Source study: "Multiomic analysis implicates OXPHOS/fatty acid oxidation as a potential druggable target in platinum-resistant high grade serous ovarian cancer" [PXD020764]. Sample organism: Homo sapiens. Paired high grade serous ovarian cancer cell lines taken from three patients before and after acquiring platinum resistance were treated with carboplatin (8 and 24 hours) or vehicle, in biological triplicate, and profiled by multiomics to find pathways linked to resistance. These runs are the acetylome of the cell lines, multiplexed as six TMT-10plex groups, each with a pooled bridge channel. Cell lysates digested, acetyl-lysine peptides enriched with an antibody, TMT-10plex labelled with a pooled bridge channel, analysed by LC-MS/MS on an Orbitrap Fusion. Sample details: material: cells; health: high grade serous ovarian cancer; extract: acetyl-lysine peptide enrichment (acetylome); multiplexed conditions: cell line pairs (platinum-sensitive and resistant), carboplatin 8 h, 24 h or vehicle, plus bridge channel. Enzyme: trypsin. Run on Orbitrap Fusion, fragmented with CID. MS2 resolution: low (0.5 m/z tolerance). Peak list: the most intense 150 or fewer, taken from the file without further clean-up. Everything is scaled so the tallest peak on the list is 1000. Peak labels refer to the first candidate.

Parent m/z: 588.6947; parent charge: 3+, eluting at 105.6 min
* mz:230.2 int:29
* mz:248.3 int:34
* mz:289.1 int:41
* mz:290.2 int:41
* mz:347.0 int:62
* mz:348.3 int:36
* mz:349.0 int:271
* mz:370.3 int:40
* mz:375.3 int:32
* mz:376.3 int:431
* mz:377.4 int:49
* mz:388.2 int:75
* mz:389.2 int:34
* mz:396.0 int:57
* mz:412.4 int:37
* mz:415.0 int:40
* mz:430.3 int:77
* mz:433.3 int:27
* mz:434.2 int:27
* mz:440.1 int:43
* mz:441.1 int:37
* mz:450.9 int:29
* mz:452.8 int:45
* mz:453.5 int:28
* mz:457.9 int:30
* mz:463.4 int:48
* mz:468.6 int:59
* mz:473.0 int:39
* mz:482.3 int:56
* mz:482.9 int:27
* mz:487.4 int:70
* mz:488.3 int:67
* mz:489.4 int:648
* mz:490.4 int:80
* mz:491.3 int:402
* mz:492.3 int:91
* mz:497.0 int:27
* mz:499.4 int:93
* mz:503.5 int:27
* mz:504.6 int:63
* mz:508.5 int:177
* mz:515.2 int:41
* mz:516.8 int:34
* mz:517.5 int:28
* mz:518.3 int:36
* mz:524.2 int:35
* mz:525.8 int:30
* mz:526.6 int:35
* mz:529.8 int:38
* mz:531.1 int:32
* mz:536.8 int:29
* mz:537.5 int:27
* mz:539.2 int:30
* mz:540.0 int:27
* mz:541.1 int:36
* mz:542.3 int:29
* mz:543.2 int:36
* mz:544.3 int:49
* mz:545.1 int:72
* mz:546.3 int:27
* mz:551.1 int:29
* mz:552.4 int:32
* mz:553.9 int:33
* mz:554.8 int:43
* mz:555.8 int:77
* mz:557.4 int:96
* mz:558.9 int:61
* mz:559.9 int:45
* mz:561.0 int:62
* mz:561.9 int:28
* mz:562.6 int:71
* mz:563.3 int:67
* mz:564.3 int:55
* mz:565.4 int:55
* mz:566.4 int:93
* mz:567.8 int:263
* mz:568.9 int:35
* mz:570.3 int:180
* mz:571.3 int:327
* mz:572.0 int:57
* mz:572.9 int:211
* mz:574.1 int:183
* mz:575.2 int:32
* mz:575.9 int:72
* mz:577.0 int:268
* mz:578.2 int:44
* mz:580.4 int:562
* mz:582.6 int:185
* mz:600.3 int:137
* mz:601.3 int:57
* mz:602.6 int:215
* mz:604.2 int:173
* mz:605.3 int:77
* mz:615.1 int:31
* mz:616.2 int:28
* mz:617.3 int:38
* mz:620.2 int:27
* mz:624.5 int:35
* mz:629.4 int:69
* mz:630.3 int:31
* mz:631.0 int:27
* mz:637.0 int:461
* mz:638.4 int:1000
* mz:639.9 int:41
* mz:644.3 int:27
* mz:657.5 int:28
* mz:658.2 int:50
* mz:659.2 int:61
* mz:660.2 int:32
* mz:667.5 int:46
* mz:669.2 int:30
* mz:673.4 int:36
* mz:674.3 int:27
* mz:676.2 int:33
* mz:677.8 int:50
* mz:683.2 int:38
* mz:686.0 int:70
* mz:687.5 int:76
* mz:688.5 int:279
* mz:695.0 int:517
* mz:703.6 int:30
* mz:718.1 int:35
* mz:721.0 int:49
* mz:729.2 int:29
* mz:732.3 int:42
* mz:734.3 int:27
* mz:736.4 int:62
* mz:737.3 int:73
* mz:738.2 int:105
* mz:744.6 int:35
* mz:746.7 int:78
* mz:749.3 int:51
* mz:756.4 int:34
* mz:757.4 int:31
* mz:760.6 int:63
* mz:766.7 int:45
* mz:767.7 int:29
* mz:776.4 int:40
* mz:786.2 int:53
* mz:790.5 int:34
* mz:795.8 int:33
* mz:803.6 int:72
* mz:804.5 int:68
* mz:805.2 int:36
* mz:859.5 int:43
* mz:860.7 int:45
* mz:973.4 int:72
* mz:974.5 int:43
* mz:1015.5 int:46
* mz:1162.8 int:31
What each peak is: [(376.3, "y(1)"), (489.4, "y(2)"), (602.6, "y(3)"), (487.4, "b(2)"), (600.3, "b(3)"), (687.5, "b(4)"), (508.5, "b(7)²⁺"), (638.4, "b(9)²⁺"), (695.0, "b(10)²⁺"), (499.4, "b(7)-H2O²⁺"), (572.9, "b(8)-H2O²⁺"), (377.4, "y(1) M+1"), (490.4, "y(2) M+1"), (601.3, "b(3) M+1")]
What it could be:
1. (+229.16)-SK(+42.01)ISVNDFIIK(+229.16), 0.80
2. (+229.16)-GVIFNVTTVDLK(+229.16), 0.05
The fragments do not clearly separate these candidates.